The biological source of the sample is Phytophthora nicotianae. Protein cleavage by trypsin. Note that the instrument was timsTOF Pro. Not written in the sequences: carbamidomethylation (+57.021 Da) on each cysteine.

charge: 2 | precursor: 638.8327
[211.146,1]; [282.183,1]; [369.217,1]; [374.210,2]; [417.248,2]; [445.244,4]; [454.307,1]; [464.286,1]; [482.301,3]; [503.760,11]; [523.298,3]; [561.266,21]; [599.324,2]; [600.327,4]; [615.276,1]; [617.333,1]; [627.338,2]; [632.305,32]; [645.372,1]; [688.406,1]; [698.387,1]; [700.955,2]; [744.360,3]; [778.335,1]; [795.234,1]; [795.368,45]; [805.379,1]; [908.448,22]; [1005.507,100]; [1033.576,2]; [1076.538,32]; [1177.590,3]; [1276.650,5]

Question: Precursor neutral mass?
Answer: Result 1275.651 Da; calc: (m/z − 1.00728) × 2.

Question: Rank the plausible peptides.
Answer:
  VTAPLYAPSDSR [firm]

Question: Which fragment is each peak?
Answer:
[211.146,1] PL internal; [282.183,1] APL internal; [369.217,1] b4; [374.210,2] PLY internal; [417.248,2] none; [445.244,4] APLY internal; [454.307,1] a5; [464.286,1] b5-H2O; [482.301,3] b5; [503.760,11] none; [523.298,3] none; [561.266,21] y5; [599.324,2] none; [600.327,4] none; [615.276,1] y6-NH3; [617.333,1] none; [627.338,2] none; [632.305,32] y6; [645.372,1] b6; [688.406,1] none; [698.387,1] b7-H2O; [700.955,2] none; [744.360,3] none; [778.335,1] y7-NH3; [795.234,1] none; [795.368,45] y7; [805.379,1] none; [908.448,22] y8; [1005.507,100] y9; [1033.576,2] none; [1076.538,32] y10; [1177.590,3] y11; [1276.650,5] none

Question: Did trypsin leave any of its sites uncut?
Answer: It has none.

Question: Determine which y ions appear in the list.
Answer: y5, y6, y7, y8, y9, y10 and y11.

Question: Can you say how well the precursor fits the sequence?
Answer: We calculate m/z 638.8302, so the error is +3.9 ppm.